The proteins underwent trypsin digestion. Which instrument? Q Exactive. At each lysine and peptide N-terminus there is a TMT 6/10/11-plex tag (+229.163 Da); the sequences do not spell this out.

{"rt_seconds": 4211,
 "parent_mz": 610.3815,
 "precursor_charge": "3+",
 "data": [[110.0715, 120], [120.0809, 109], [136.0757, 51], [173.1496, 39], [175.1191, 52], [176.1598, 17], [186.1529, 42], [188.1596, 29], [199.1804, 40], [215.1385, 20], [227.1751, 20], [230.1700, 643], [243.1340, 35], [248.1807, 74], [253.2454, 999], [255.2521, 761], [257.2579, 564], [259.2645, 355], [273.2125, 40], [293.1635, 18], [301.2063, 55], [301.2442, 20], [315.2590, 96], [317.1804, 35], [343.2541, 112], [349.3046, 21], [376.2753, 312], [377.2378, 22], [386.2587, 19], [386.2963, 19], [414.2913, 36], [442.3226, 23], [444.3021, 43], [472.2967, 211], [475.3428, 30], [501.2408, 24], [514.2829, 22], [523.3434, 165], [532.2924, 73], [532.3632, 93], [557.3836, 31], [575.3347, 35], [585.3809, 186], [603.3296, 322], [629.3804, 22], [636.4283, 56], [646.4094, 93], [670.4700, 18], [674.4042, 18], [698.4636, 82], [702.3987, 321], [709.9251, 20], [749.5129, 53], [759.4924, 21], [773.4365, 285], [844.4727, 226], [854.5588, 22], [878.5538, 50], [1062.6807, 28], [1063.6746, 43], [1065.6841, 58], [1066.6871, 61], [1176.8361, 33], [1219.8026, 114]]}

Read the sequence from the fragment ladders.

The precursor ion at m/z 610.3815 carries charge 3+, so its neutral mass is 1828.123 Da.

Stepping through the y ions from the C-terminus, beginning from water plus a proton (19.018):
y1 376.2753: +357.2575 = K(+229.16)
y2 475.3428: +99.0675 = V
y3 532.3632: +57.0204 = G
y4 646.4094: +114.0462 = N
y5 759.4924: +113.0830 = L/I
MH+ minus the last y ion: 1069.64 = a gap, left open

b series, read from the N-terminus, starting from a proton (1.007):
b 532.2924: +531.2851 = a gap, left open
b 603.3296: +71.0372 = A
b 702.3987: +99.0691 = V
b 773.4365: +71.0378 = A
b 844.4727: +71.0362 = A

Between the cleavages of b 844.4727 and y 759.4924, by the precursor mass: 226.17 = possibly L/I + L/I

These singly charged ions give only part of the sequence: [gap 531.2851]AVAA[gap 226.17]LNGVK. I and L are not distinguished.

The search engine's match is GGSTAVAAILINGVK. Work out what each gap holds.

(+229.16)-GGST weighs 531.286, for the gap of 531.2851.
IL weighs 226.168, for the gap of 226.17.
Calculated mass 1828.119 Da; observed 1828.123 Da.

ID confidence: almost certain, 99%
Fragment annotation:
* 376.2753 = y1
* 475.3428 = y2
* 532.3632 = y3
* 646.4094 = y4
* 759.4924 = y5
* 532.2924 = b4
* 603.3296 = b5
* 702.3987 = b6
* 773.4365 = b7
* 844.4727 = b8
* 629.3804 = y4-17
* 514.2829 = b4-18
* 575.3347 = a5
* 674.4042 = a6
* 230.1700 = cleaved tag